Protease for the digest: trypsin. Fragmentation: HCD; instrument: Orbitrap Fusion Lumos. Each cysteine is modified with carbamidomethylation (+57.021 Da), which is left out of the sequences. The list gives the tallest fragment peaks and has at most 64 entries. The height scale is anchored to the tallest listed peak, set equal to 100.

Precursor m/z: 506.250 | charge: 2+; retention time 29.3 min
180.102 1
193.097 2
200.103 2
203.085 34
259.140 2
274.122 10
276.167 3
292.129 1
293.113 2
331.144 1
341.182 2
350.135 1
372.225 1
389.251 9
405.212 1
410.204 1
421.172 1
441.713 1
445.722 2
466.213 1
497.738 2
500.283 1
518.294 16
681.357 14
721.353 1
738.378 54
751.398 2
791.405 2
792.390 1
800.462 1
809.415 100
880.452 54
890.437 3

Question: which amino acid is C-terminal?
Arginine (R).

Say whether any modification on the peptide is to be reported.
No, none to report.

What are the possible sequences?
MAAGYELTR
How sure: almost certain, 99%

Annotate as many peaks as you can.
809.415 [y7] | 738.378 [y6] | 880.452 [y8] | 203.085 [b2] | 518.294 [y4] | 681.357 [y5] | 274.122 [b3] | 389.251 [y3] | 276.167 [y2] | 341.182 [y5++] | 293.113 [internal-YE] | 259.140 [y2-NH3] | 497.738 [precursor-NH3++] | 791.405 [y7-H2O] | 200.103 [internal-AAG] | 372.225 [y3-NH3] | 292.129 [internal-AGY] | 331.144 [b4] | 405.212 [y7++] | 792.390 [y7-NH3] | 421.172 [internal-AGYE] | 350.135 [internal-GYE] | 500.283 [y4-H2O] | 721.353 [y6-NH3]

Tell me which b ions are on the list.
b2, b3 and b4.

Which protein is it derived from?
Letm1 RBD domain-containing protein (CTHT_0073430, G0SHU7, Chaetomium thermophilum), residues 194 to 202.